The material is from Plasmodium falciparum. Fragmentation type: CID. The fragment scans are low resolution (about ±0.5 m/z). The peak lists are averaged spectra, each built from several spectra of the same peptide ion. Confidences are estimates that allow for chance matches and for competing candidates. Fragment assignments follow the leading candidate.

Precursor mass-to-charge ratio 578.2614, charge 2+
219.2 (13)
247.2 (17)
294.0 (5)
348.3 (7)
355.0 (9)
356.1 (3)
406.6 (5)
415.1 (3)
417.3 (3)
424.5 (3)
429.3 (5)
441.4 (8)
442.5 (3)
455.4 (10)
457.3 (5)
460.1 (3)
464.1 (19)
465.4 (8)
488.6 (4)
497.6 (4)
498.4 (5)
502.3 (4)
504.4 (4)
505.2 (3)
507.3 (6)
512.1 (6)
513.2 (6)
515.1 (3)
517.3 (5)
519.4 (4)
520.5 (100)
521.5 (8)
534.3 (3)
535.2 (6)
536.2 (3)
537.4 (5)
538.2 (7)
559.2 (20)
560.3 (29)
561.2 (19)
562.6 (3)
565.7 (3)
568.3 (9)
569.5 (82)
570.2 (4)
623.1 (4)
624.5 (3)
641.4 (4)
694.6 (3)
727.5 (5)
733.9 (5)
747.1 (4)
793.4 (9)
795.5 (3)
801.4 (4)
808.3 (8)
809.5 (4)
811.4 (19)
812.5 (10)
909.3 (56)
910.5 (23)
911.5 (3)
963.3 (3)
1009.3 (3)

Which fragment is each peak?
| m/z | ion |
|---|---|
| 294.0 | y2 +M[Oxidation]K |
| 441.4 | y3 +F |
| 641.4 | y5 +LS |
| 808.3 | y6 +S[Phospho] |
| 909.3 | y7 +T |
| 455.4 | y7²⁺ |
| 247.2 | b2 +FV |
| 348.3 | b3 +T |
| 515.1 | b4 +S[Phospho] |
| 811.4 | y7-H3PO4 |
| 417.3 | b4-H3PO4 |
| 219.2 | a2 |
| 569.5 | p-H2O²⁺ |
| 442.5 | y3 isotope |
| 812.5 | y7-H3PO4 isotope |

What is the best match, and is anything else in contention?
FVTS[Phospho]LSFM[Oxidation]K (high)